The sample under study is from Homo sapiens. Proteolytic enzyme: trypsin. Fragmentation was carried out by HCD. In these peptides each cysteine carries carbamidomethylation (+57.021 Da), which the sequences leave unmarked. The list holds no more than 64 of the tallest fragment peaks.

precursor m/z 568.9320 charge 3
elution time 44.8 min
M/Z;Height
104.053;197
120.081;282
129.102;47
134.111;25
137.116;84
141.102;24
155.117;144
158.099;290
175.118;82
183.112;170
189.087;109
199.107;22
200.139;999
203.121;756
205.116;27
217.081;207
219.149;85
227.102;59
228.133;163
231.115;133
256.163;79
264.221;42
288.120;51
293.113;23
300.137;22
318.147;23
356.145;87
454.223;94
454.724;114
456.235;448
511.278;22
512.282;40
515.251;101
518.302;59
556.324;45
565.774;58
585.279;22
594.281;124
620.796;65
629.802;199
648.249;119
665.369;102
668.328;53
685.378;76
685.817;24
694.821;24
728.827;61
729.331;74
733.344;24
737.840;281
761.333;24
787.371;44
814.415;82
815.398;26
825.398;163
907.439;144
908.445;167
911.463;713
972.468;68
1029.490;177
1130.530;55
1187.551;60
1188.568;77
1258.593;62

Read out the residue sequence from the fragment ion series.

Precursor neutral mass is 1703.774 Da (m/z 568.9320, charge state 3+).

We read the y series from the C-terminus, starting from water plus a proton (19.018):
y1 175.118: +156.100 = R
y? 518.302: +343.184 = an unresolved gap
y? 665.369: +147.067 = F
y? 825.398: +160.029 = C(+57.02)
y? 972.468: +147.070 = F
y? 1029.490: +57.022 = G
y? 1130.530: +101.040 = T
y? 1187.551: +57.021 = G
y? 1258.593: +71.042 = A
Gap between the last y ion and the whole peptide (MH+): 446.19 = an unresolved gap

The b-ion series, read from the N-terminus, with a start of 1.007 (one proton):
b2 231.115: +230.108 = a gap consistent with E + T, or M + V
b3 318.147: +87.032 = S

From b 318.147, y 1258.593 and the neutral mass: 129.05 = E

Together the steps give <gap 230.108>SEAGTGFCF<gap 343.184>R, with each open stretch written as its mass.

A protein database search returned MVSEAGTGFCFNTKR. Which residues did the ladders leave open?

Gap 230.108 -> MV (230.109)
Gap 343.184 -> NTK (343.186)
Peptide mass: 1703.776 Da (calculated).

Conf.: 99%
Peak labels: a2 at 203.121; Imm-F at 120.081; y13^2+ at 737.840; y11^2+ at 629.802; Imm-M at 104.053; y8 at 1029.490; y6 at 825.398; b2 at 231.115; y10^2+ at 594.281; y5 at 665.369; y8^2+ at 515.251; y1 at 175.118; y13-NH3^2+ at 729.331; y7 at 972.468; y11-H2O^2+ at 620.796; y11 at 1258.593; y13-H2O^2+ at 728.827; y10 at 1187.551; y4 at 518.302; y9^2+ at 565.774; y9 at 1130.530; internal SEA at 288.120; y14^2+ at 787.371; b3 at 318.147; b3-H2O at 300.137; y10-H2O^2+ at 585.279